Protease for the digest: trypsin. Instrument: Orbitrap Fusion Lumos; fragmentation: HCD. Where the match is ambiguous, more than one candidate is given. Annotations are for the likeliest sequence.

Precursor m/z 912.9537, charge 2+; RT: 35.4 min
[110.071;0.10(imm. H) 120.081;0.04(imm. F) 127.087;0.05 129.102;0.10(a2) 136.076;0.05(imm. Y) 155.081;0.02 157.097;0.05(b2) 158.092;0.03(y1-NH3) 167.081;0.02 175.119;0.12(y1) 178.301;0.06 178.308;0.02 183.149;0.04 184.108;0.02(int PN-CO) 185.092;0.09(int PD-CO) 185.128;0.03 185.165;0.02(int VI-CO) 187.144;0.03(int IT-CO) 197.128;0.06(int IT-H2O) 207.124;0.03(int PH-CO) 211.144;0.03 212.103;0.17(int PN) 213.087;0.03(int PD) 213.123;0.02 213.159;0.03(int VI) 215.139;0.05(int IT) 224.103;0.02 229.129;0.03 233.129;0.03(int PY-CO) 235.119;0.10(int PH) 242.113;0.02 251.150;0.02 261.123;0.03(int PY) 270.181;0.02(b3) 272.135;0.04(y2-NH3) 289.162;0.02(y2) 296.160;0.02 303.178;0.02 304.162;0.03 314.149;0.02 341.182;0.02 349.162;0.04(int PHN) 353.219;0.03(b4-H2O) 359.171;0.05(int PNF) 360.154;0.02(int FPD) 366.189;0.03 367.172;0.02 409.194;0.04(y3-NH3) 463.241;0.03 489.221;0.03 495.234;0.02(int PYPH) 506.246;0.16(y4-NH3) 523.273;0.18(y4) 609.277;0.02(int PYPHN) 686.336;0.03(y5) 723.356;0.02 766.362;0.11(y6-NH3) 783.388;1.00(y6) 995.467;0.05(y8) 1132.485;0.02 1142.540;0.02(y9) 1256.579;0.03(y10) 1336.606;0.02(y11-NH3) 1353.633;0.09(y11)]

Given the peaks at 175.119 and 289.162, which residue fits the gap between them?
The gap amounts to 114.043; the matching residue is asparagine (N) at residue mass 114.043.

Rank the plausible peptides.
GVITTPNFPDPYPHNR - firm, 99%